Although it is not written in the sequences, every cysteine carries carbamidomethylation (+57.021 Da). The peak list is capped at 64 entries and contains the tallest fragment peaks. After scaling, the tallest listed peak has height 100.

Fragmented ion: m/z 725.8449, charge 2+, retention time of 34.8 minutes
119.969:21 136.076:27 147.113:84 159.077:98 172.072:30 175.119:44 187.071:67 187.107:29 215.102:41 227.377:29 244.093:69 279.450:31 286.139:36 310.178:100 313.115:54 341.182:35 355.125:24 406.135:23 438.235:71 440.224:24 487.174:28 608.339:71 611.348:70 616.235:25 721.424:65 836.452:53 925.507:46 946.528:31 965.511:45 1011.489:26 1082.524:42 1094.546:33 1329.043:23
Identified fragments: 147.113 y1 +K | 310.178 y2 +Y | 438.235 y3 +Q | 608.339 y5 +GI | 721.424 y6 +L | 836.452 y7 +D | 187.071 b2 +N(deam)A | 244.093 b3 +G | 487.174 b5 +NE | 159.077 a2 | 172.072 int GN | 286.139 int DLG | 136.076 imm. Y
Leading candidate: N(deam)AGNEQDLGIQYK
Confidence: 98%
Lower-ranked matches: none found
Monoisotopic mass: 1449.6736 Da | Precursor error: +1.1 ppm | Explained intensity: 53% | Bond coverage: 9 of 12 | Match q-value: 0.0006 | Source protein: Catenin alpha-1 (CTNNA1, P35221) | Precursor neutral mass: 1449.675 Da | Order taken from the database: N1-A2, N4-E5, G9-I10

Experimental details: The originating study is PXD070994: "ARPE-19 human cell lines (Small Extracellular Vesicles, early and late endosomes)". Biological source: Homo sapiens. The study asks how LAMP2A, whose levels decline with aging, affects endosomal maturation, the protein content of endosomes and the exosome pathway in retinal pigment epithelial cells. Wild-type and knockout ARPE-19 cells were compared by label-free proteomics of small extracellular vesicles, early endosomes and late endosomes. Conditions of this sample: strain: ARPE-19; material: late endosomes; genotype: wild type. The protease here was trypsin. Run on Q Exactive HF.